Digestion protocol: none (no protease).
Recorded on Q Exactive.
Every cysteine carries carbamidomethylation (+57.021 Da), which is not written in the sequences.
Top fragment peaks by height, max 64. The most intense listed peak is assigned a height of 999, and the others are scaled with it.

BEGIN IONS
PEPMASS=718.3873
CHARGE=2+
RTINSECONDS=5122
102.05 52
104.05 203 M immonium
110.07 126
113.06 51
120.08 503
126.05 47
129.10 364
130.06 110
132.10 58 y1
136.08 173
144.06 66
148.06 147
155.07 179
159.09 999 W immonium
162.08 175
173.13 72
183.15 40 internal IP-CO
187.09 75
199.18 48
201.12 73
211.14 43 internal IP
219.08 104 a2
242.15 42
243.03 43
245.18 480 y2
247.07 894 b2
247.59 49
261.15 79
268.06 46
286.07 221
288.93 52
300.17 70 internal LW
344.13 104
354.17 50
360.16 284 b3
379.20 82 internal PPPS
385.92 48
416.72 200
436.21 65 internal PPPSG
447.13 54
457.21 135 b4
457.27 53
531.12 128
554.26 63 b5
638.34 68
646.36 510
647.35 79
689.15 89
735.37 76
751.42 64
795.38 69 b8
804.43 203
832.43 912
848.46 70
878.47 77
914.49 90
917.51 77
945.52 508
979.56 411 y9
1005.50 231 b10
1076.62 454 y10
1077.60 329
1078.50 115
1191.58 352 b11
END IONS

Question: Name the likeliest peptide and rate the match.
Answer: MDIPPPSGPLWIL
Confidence: 0.99

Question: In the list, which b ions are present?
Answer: b2, b3, b4, b5, b8, b10 and b11.